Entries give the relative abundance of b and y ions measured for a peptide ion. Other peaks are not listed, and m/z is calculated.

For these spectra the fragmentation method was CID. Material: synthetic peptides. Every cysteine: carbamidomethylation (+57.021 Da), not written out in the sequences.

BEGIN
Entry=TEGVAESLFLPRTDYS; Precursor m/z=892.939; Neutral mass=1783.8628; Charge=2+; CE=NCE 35
387.187|1 <b4>
587.267|2 <b6>
641.289|3 <y5>
674.299|3 <b7>
701.372|10 <b13(2+)>
738.342|100 <y6>
758.886|5 <b14(2+)>
777.894|1 <y14(2+)>
787.383|16 <b8>
840.417|10 <b15(2+)>
851.426|28 <y7>
934.452|8 <b9>
998.494|26 <y8>
1047.536|23 <b10>
1111.578|5 <y9>
1198.610|11 <y10>
1300.690|2 <b12>
1327.653|5 <y11>
1398.690|7 <y12>
1516.764|1 <b14>
END

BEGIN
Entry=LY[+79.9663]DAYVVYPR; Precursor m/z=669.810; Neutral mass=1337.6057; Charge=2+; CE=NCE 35
272.172|23 <y2>
357.121|13 <b2>
435.235|100 <y3>
472.148|19 <b3>
534.303|56 <y4>
543.185|27 <b4>
633.372|68 <y5>
706.248|30 <b5>
796.435|39 <y6>
805.317|35 <b6>
867.472|12 <y7>
904.385|52 <b7>
982.499|27 <y8>
1067.448|22 <b8>
1164.501|1 <b9>
1225.529|2 <y9>
END

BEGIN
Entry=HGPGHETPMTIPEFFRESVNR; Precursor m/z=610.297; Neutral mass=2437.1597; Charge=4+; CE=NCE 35
195.088|3 <b2>
243.614|7 <b5(2+)>
308.135|12 <b6(2+)>
349.162|14 <b4>
358.659|29 <b7(2+)>
407.186|2 <b8(2+)>
427.551|6 <y10(3+)>
454.241|1 <y7(2+)>
465.246|2 <y11(3+)>
472.706|4 <b9(2+)>
475.262|2 <y4>
486.221|9 <b5>
498.928|1 <y12(3+)>
523.230|7 <b10(2+)>
527.775|9 <y8(2+)>
542.608|2 <y13(3+)>
574.959|32 <y14(3+)>
579.772|5 <b11(2+)>
592.296|10 <y9(2+)>
604.305|1 <y5>
615.263|1 <b6>
640.823|40 <y10(2+)>
655.309|1 <b17(3+)>
684.320|3 <b18(3+)>
692.819|2 <b13(2+)>
697.365|12 <y11(2+)>
716.311|28 <b7>
717.342|12 <b19(3+)>
747.889|46 <y12(2+)>
748.700|12 <y19(3+)>
755.357|2 <b20(3+)>
766.354|1 <b14(2+)>
767.708|12 <y20(3+)>
813.364|17 <b8>
861.935|100 <y14(2+)>
912.459|13 <y15(2+)>
976.980|4 <y16(2+)>
END

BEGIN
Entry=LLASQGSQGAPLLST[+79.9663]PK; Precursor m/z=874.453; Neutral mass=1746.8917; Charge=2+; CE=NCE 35
298.213|4 <b3>
385.245|4 <b4>
425.180|6 <y3>
453.738|1 <y8(2+)>
512.212|18 <y4>
513.303|10 <b5>
570.325|4 <b6>
618.305|1 <y12(2+)>
625.296|14 <y5>
657.357|4 <b7>
682.334|11 <y13(2+)>
725.851|22 <y14(2+)>
738.380|2 <y6>
761.369|34 <y15(2+)>
785.415|20 <b8>
817.911|13 <y16(2+)>
835.432|100 <y7>
842.437|12 <b9>
906.470|10 <y8>
913.474|22 <b10>
963.491|57 <y9>
1010.527|1 <b11>
1123.611|4 <b12>
1178.582|18 <y11>
1235.603|28 <y12>
1236.695|22 <b13>
1323.727|2 <b14>
1363.662|1 <y13>
1450.694|3 <y14>
1504.741|2 <b15>
1521.731|3 <y15>
END

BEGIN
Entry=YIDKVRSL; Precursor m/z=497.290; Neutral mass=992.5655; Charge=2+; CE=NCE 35
277.155|5 <b2>
301.703|2 <y5(2+)>
359.216|9 <y6(2+)>
375.235|14 <y3>
388.227|3 <b6(2+)>
392.182|4 <b3>
415.758|8 <y7(2+)>
431.743|100 <b7(2+)>
474.303|14 <y4>
602.398|12 <y5>
619.345|2 <b5>
717.425|38 <y6>
862.478|6 <b7>
END

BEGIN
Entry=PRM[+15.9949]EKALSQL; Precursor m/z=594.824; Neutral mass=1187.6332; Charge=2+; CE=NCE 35
254.161|10 <b2>
260.160|9 <y2>
330.208|10 <y6(2+)>
347.193|17 <y3>
365.189|3 <b6(2+)>
394.729|3 <y7(2+)>
401.197|4 <b3>
421.731|10 <b7(2+)>
460.277|8 <y4>
465.247|8 <b8(2+)>
468.247|3 <y8(2+)>
529.277|100 <b9(2+)>
530.239|57 <b4>
531.314|16 <y5>
546.298|10 <y9(2+)>
658.334|24 <b5>
659.409|15 <y6>
729.371|21 <b6>
788.451|2 <y7>
842.455|69 <b7>
929.487|14 <b8>
935.487|5 <y8>
1057.546|1 <b9>
END

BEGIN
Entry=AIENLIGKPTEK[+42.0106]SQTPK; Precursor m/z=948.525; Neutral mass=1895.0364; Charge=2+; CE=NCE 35
345.213|2 <y3>
428.214|6 <b4>
473.272|1 <y4>
480.753|2 <y8(2+)>
541.298|24 <b5>
560.304|5 <y5>
654.382|10 <b6>
678.380|3 <y12(2+)>
711.404|3 <b7>
712.393|2 <b13(2+)>
730.409|9 <y6>
734.922|4 <y13(2+)>
791.944|17 <y14(2+)>
826.946|4 <b15(2+)>
839.499|5 <b8>
856.465|15 <y15(2+)>
859.452|3 <y7>
913.007|2 <y16(2+)>
960.500|2 <y8>
1057.552|100 <y9>
1166.642|4 <b11>
1185.647|12 <y10>
1242.669|67 <y11>
1336.747|3 <b12>
1355.753|20 <y12>
1423.779|1 <b13>
1468.837|3 <y13>
1551.838|3 <b14>
1652.885|8 <b15>
END

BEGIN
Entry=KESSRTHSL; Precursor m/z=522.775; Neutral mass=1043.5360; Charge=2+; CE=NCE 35
219.134|6 <y2>
258.145|6 <b2>
356.193|6 <y3>
394.206|9 <y7(2+)>
413.712|41 <b7(2+)>
432.209|12 <b4>
457.241|100 <y4>
458.728|50 <y8(2+)>
588.310|3 <b5>
613.342|6 <y5>
689.358|6 <b6>
700.374|3 <y6>
787.406|38 <y7>
826.417|9 <b7>
916.448|29 <y8>
END

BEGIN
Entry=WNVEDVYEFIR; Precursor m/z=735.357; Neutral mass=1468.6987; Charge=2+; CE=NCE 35
288.203|7 <y2>
301.130|30 <b2>
400.198|18 <b3>
435.271|24 <y3>
529.241|10 <b4>
564.314|33 <y4>
585.295|5 <y9(2+)>
642.317|2 <y10(2+)>
644.267|10 <b5>
727.377|100 <y5>
743.336|4 <b6>
826.446|31 <y6>
906.399|7 <b7>
941.473|56 <y7>
1035.442|7 <b8>
1070.515|82 <y8>
1169.584|72 <y9>
1182.510|4 <b9>
1283.627|8 <y10>
1295.594|8 <b10>
END

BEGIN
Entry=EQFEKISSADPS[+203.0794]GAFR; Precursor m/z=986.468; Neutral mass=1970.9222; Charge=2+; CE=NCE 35
405.177|1 <b3>
534.219|2 <b4>
616.793|1 <b11(2+)>
662.314|2 <b5>
719.862|2 <y12(2+)>
740.357|2 <y5>
775.398|15 <b6>
784.384|3 <y13(2+)>
837.410|100 <y6>
857.918|5 <y14(2+)>
862.430|4 <b7>
921.947|5 <y15(2+)>
949.463|3 <b8>
952.437|6 <y7>
1020.500|4 <b9>
1023.474|4 <y8>
1110.506|5 <y9>
1135.527|74 <b10>
1197.538|22 <y10>
1310.622|9 <y11>
1438.717|2 <y12>
END

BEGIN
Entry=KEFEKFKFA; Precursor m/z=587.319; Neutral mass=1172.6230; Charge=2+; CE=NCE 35
237.123|16 <y2>
258.145|5 <b2>
331.679|1 <b5(2+)>
365.218|7 <y3>
405.213|6 <b3>
458.750|3 <y7(2+)>
469.261|45 <b7(2+)>
512.287|9 <y4>
523.271|10 <y8(2+)>
534.256|45 <b4>
542.795|100 <b8(2+)>
640.382|11 <y5>
662.351|13 <b5>
769.424|6 <y6>
809.419|17 <b6>
916.493|30 <y7>
937.514|26 <b7>
1045.535|30 <y8>
END

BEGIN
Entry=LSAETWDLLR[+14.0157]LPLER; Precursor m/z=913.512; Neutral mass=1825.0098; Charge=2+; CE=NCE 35
401.203|2 <b4>
417.246|3 <y3>
455.795|2 <y7(2+)>
502.251|6 <b5>
512.337|100 <y8(2+)>
514.298|36 <y4>
569.851|5 <y9(2+)>
600.325|2 <b10(2+)>
627.382|35 <y5>
656.867|5 <b11(2+)>
662.890|6 <y10(2+)>
688.330|3 <b6>
705.393|4 <b12(2+)>
713.414|53 <y11(2+)>
761.935|1 <b13(2+)>
777.936|4 <y12(2+)>
797.499|9 <y6>
803.357|12 <b7>
813.454|11 <y13(2+)>
826.456|7 <b14(2+)>
856.970|10 <y14(2+)>
1023.667|24 <y8>
1029.525|4 <b9>
1138.694|6 <y9>
1199.642|12 <b10>
1312.726|17 <b11>
1324.774|2 <y10>
1409.779|3 <b12>
1522.863|4 <b13>
1651.905|34 <b14>
END

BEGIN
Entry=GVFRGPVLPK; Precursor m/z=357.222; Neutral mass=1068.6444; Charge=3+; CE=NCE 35
157.097|8 <b2>
383.750|2 <y7(2+)>
456.318|2 <y4>
457.285|100 <y8(2+)>
END

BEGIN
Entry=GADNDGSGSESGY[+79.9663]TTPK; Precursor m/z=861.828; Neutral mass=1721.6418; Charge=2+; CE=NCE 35
244.093|7 <b3>
345.213|18 <y3>
358.136|7 <b4>
446.261|19 <y4>
473.163|22 <b5>
530.184|3 <b6>
617.216|12 <b7>
625.750|2 <y12(2+)>
674.238|9 <b8>
683.264|9 <y13(2+)>
689.291|14 <y5>
746.312|39 <y6>
761.270|8 <b9>
797.799|41 <y15(2+)>
833.344|94 <y7>
890.312|11 <b10>
962.387|19 <y8>
977.344|8 <b11>
1034.366|5 <b12>
1049.419|36 <y9>
1106.440|97 <y10>
1193.472|37 <y11>
1250.494|100 <y12>
1277.395|12 <b13>
1365.521|34 <y13>
1378.443|11 <b14>
1479.563|29 <y14>
END